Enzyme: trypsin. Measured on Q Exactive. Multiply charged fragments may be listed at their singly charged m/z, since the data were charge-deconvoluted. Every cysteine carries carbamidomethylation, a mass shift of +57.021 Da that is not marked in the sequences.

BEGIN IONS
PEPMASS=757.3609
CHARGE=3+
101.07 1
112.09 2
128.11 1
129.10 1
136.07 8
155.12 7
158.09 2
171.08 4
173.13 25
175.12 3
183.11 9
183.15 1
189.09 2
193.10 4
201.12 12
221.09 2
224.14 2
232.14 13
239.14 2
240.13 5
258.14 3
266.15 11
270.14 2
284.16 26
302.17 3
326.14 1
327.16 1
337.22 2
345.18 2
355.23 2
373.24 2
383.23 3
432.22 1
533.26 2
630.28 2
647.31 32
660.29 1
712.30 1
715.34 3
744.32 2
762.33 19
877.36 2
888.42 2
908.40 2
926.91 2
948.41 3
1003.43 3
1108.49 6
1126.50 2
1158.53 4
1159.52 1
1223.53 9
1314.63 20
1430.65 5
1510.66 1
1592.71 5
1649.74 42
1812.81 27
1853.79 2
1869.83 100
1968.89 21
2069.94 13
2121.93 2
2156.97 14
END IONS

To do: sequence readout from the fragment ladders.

The neutral mass calculated from the precursor m/z 757.3609 and charge 3+ is 2269.061 Da.

The y ions, taken from the C-terminus, build up from water plus a proton (19.018):
y1 175.12: +156.10 = R
y2 232.14: +57.02 = G
y4 432.22: +200.08 = a gap, perhaps A + E
y5 533.26: +101.04 = T
y6 647.31: +114.05 = N
y7 762.33: +115.02 = maybe D
y8 877.36: +115.03 = D
y? 1158.53: +281.17 = a stretch that the mass alone does not identify
y? 1314.63: +156.10 = R
y? 1592.71: +278.08 = a gap, perhaps D + Y, or M + M(+15.99)
y? 1649.74: +57.03 = G
y? 1812.81: +163.07 = Y
y? 1869.83: +57.02 = G
y? 1968.89: +99.06 = V
y? 2069.94: +101.05 = T
y? 2156.97: +87.03 = S
From: last y ion; to: whole peptide (MH+); difference: 113.10 = L/I

From a start of one proton (1.007), the b ions read from the N-terminal end:
b2 201.12: +200.11 = a gap, perhaps L/I + S, or T + V
b3 302.17: +101.05 = T

Result: LSTVGYG[278.08]R[281.17]D[115.02]NT[200.08]GR, incomplete where a mass is shown. Mass does not tell L from I, so L stands for either.

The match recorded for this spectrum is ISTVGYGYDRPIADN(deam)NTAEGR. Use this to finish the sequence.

278.08 Da is YD, whose residues add up to 278.090.
281.17 Da is PIA, whose residues add up to 281.174.
115.02 Da is N(deam), whose residues add up to 115.027.
200.08 Da is AE, whose residues add up to 200.080.
Calculated mass 2269.061 Da; observed 2269.061 Da.

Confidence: secure, 98%
Identified fragments:
112.09 → imm(R-NH3)
136.07 → imm(Y)
158.09 → y1-NH3+
171.08 → internal ST-H2O
173.13 → a2+
175.12 → y1+
183.11 → b2-H2O+
189.09 → internal ST
193.10 → internal GY-CO
201.12 → b2+
221.09 → internal GY
232.14 → y2+
240.13 → internal TVG-H2O
258.14 → internal TVG
284.16 → b3-H2O+
302.17 → b3+
345.18 → internal STVG
383.23 → b4-H2O+
432.22 → y4+
533.26 → y5+
630.28 → y6-NH3+
647.31 → y6+
715.34 → y13++
744.32 → y7-H2O+
762.33 → y7+
877.36 → y8+
926.91 → y17-NH3++
1158.53 → y11+
1314.63 → y12+
1592.71 → y14+
1649.74 → y15+
1812.81 → y16+
1869.83 → y17+
1968.89 → y18+
2069.94 → y19+
2156.97 → y20+